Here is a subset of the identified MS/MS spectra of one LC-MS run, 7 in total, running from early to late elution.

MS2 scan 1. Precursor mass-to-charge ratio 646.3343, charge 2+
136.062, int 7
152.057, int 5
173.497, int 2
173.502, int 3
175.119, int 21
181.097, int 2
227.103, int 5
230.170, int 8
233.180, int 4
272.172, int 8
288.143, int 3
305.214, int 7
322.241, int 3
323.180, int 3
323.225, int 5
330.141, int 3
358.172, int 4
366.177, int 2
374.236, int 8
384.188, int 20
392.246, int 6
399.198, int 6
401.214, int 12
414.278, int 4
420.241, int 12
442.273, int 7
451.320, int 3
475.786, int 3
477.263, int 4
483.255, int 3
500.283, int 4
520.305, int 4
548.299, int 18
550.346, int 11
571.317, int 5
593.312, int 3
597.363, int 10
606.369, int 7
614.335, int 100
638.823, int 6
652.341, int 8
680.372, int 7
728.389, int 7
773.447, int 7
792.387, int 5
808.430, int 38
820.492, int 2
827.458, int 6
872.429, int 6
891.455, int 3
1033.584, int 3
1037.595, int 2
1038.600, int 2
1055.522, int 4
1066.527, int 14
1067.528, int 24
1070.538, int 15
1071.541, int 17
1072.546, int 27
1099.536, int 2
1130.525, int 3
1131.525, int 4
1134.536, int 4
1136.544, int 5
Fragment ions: y1 (175.119) | cleaved tag (305.214) | y3-17 (384.188) | a1 (392.246) | y7-18(2+) (399.198) | y3 (401.214) | b1 (420.241) | b2 (477.263) | y4-17 (483.255) | y4 (500.283) | a3 (520.305) | b3 (548.299) | precursor-64(2+) (614.335) | y6-64 (680.372) | b5-64 (728.389) | b5 (792.387) | y8-64 (808.430) | b6-64 (827.458) | y8 (872.429) | b6 (891.455) | b8-18 (1099.536)
Plausible peptides:
#1 [TMTpro]-DGAPM[Oxidation]VPER, probability 99%
Mods: a TMTpro tag on the N-terminus and oxidation on M5
Formula: C48[13C]7H91N13[15N]2O18S
Precursor mass error: -1.7 ppm
Matched intensity: 51%
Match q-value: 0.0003
Precursor neutral mass: 1290.654 Da
Order taken from the database: P4-M5, P7-E8

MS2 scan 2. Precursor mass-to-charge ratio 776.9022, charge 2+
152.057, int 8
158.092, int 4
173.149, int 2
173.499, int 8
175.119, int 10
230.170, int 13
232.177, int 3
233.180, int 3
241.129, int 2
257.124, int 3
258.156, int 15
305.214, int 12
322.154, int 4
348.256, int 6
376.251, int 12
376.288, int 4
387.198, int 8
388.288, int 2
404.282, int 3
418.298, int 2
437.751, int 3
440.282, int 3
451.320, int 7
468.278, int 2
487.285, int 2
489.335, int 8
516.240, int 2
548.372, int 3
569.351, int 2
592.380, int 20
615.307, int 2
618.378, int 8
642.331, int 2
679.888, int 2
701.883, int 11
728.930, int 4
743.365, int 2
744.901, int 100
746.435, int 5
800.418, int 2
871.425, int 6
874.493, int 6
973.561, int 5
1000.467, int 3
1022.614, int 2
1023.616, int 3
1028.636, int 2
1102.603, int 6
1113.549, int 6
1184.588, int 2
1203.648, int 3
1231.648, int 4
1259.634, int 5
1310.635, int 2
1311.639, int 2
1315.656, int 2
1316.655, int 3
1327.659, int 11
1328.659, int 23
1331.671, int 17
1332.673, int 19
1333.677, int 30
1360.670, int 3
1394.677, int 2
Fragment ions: y1-17 (158.092) | y1 (175.119) | y2-64 (258.156) | cleaved tag (305.214) | y2 (322.154) | a1 (348.256) | b1 (376.251) | y3-64 (387.198) | b2 (489.335) | y4-64 (516.240) | y5-64 (615.307) | b3 (618.378) | y6-64 (743.365) | precursor-64(2+) (744.901) | b4 (746.435) | y7-64 (871.425) | b5 (874.493) | b6 (973.561) | y8-64 (1000.467) | b7 (1102.603) | y9-64 (1113.549) | a8 (1203.648) | b8 (1231.648) | b9-18 (1360.670)
Plausible peptides:
#1 [TMTpro]-ALEQQVEEM[Oxidation]R, probability 99%
Mods: a TMTpro tag on the N-terminus and oxidation on M9
Formula: C58[13C]7H110N16[15N]2O23S
Precursor mass error: +0.7 ppm
Matched intensity: 50%
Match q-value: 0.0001
Precursor neutral mass: 1551.790 Da
Order taken from the database: none

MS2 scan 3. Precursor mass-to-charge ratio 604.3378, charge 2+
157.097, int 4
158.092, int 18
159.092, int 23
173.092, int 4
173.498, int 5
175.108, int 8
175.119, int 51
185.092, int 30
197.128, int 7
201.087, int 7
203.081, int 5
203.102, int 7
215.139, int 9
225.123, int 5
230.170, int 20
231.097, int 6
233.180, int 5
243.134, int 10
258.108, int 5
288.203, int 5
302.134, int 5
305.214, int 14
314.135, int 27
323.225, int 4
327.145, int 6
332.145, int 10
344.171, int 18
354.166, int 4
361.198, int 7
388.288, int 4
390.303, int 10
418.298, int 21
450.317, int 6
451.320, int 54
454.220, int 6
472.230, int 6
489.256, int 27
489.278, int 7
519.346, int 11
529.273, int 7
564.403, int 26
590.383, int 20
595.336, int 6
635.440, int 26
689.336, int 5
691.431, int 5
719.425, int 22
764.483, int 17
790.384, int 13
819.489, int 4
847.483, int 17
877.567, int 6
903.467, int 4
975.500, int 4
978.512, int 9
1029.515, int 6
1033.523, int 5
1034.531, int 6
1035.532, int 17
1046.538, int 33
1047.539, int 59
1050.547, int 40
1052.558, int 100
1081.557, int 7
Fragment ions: y1-17 (158.092) | imm(W) (159.092) | y1 (175.119) | int. TAE (302.134) | cleaved tag (305.214) | y2-17 (344.171) | y2 (361.198) | a1 (390.303) | b1 (418.298) | y3-17 (472.230) | y3 (489.256) | b2 (519.346) | b3 (590.383) | precursor-18(2+) (595.336) | y5 (689.336) | a4 (691.431) | b4 (719.425) | y6 (790.384) | a5 (819.489) | b5 (847.483)
Plausible peptides:
#1 [TMTpro]-LTAEQWR, probability 90%
Mods: a TMTpro tag on the N-terminus
Formula: C48[13C]7H87N13[15N]2O15
Precursor mass error: -5.9 ppm
Matched intensity: 32%
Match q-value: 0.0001
Precursor neutral mass: 1206.661 Da
Order taken from the database: none

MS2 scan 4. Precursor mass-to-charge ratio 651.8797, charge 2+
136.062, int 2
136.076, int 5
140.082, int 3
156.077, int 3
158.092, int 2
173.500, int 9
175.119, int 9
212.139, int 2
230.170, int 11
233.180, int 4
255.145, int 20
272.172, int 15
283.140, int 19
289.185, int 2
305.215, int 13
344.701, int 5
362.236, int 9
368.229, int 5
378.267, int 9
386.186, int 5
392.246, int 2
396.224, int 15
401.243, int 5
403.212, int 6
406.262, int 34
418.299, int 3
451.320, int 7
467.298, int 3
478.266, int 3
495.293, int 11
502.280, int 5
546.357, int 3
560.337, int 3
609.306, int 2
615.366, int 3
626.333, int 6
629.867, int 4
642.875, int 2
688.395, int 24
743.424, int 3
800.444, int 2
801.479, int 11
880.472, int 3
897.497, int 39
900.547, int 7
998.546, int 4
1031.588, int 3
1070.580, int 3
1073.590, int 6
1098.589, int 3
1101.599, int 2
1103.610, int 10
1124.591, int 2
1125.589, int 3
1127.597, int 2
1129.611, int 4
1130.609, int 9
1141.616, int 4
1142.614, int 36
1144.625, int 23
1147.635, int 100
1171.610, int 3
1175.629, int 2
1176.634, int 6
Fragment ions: y1-17 (158.092) | y1 (175.119) | y2-17 (255.145) | y2 (272.172) | int. PGQ (283.140) | cleaved tag (305.215) | a1 (378.267) | y3-17 (386.186) | int. PGQI (396.224) | y3 (403.212) | b1 (406.262) | int. PGQIV (495.293) | y4 (502.280) | b3 (560.337) | y5 (615.366) | int. PGQIVM (626.333) | precursor-18(2+) (642.875) | b4 (688.395) | y6 (743.424) | y7 (800.444) | b5 (801.479) | y8-17 (880.472) | y8 (897.497) | b6 (900.547) | b7 (1031.588)
Plausible peptides:
#1 [TMTpro]-TPGQIVMPR, probability 99%
Mods: a TMTpro tag on the N-terminus
Formula: C51[13C]7H100N14[15N]2O15S
Precursor mass error: -0.1 ppm
Matched intensity: 46%
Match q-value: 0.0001
Precursor neutral mass: 1301.745 Da
Order taken from the database: none

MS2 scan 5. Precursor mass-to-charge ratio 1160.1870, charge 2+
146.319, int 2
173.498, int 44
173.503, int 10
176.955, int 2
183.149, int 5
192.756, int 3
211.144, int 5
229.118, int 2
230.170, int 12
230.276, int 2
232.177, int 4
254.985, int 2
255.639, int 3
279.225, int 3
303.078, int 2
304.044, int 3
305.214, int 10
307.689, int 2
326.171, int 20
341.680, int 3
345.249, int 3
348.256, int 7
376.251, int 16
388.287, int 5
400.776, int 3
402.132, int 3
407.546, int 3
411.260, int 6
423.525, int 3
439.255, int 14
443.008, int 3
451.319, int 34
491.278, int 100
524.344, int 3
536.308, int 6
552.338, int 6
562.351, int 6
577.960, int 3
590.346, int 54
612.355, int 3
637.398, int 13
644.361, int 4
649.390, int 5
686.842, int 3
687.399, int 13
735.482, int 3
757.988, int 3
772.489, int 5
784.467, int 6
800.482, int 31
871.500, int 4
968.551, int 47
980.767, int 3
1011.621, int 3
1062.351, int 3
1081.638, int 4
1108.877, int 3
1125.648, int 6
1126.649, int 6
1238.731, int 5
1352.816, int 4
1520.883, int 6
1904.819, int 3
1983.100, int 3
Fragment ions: int. PL-28 (183.149) | int. PL (211.144) | int. LD (229.118) | cleaved tag (305.214) | int. PLD (326.171) | a1 (348.256) | b1 (376.251) | int. LLPS (411.260) | int. LPLD (439.255) | y1 (451.319) | b2 (491.278) | int. PLPLD (536.308) | int. PLDLL (552.338) | a3 (562.351) | b3 (590.346) | y2 (637.398) | int. PLPLDL (649.390) | b4 (687.399) | a5 (772.489) | y3 (784.467) | b5 (800.482) | y4 (871.500) | y5 (968.551) | y6 (1081.638) | b8 (1125.648) | b8 isotope (1126.649) | b9 (1238.731)
Plausible peptides:
#1 [TMTpro]-ADVPLPLDLLPSFWK[TMTpro], probability 99%
Mods: a TMTpro tag on the N-terminus and a TMTpro tag on K15
Formula: C100[13C]14H177N19[15N]4O27
Precursor mass error: +2.5 ppm
Matched intensity: 72%
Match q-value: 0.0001
Precursor neutral mass: 2318.359 Da
Order taken from the database: P6-D8

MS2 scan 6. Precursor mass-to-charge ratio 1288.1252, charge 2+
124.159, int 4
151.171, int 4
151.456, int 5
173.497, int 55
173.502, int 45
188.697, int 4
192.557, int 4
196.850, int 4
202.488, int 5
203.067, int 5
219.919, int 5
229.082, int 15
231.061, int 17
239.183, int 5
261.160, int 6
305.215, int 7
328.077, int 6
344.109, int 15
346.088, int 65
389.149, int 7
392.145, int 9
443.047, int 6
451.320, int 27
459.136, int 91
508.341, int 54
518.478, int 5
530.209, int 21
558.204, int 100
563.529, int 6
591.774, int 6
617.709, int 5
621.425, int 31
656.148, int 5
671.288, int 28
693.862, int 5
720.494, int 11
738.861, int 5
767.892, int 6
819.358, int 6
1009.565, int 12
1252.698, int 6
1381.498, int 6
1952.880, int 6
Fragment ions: int. DD-28 (203.067) | b2 (229.082) | int. DD (231.061) | int. LF (261.160) | cleaved tag (305.215) | b3 (344.109) | int. DDD (346.088) | int. C[Carbamidomethyl]EV (389.149) | int. FED (392.145) | y1 (451.320) | b4 (459.136) | y2 (508.341) | a5 (530.209) | b5 (558.204) | y3 (621.425) | b6 (671.288) | y4 (720.494) | y6 (1009.565)
Plausible peptides:
#1 [Acetyl]-ADDDVLFEDVYELC[Carbamidomethyl]EVIGK[TMTpro], probability 99%
Mods: acetylation on the N-terminus, carbamidomethylation on C14 and a TMTpro tag on K19
Formula: C108[13C]7H176N22[15N]2O40S
Precursor mass error: -0.5 ppm
Matched intensity: 70%
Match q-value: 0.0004
Precursor neutral mass: 2574.236 Da
Order taken from the database: A1-D2, F7-L13, C14-E15

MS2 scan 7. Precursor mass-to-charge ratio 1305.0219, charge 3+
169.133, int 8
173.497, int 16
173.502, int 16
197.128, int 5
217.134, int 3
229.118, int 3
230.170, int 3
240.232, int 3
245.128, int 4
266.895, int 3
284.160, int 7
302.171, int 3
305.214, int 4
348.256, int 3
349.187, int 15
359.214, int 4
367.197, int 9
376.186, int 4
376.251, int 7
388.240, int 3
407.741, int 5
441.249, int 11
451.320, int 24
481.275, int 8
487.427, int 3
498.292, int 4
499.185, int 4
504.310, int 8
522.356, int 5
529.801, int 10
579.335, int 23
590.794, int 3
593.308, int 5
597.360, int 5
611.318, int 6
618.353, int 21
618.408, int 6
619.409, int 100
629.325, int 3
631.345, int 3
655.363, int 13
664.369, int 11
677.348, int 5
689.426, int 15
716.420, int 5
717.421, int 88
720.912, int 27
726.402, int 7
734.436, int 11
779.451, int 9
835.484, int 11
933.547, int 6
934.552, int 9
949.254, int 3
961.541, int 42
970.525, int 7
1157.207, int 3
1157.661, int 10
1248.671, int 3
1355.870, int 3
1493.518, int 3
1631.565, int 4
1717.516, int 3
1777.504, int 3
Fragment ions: int. VP-28 (169.133) | int. VP (197.128) | int. PF-28 (217.134) | int. VE (229.118) | int. PF (245.128) | int. PVS (284.160) | int. STL (302.171) | cleaved tag (305.214) | a1 (348.256) | int. VEF (376.186) | b1 (376.251) | int. VPFP (441.249) | y1 (451.320) | int. PVSTL (498.292) | b2 (504.310) | y2 (522.356) | int. PVSTLV (597.360) | b3 (618.353) | y3 (619.409) | int. PFPVST (629.325) | a4 (689.426) | y4-18 (716.420) | b4 (717.421) | y4 (734.436) | y5 (835.484) | a6 (933.547) | y6 (934.552) | b6 (961.541) | b8 (1157.661) | y9 (1248.671)
Plausible peptides:
#1 [TMTpro]-AQNVPFPVSTLVEFVIAATDC[Carbamidomethyl]TGQEVTDPAK[TMTpro], probability 90%
Mods: a TMTpro tag on the N-terminus, carbamidomethylation on C21 and a TMTpro tag on K31
Formula: C162[13C]14H280N38[15N]4O55S
Precursor mass error: -1.0 ppm
Matched intensity: 63%
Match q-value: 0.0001
Precursor neutral mass: 3912.044 Da
Order taken from the database: P5-F6, P7-V8, S9-T22, G23-E25

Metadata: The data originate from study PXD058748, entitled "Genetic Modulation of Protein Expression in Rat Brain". Biological source: Rattus norvegicus. Sample conditions: material: whole brain. The peptides come from proteins digested with trypsin. The instrument in this experiment was Orbitrap Fusion; ions were fragmented by HCD.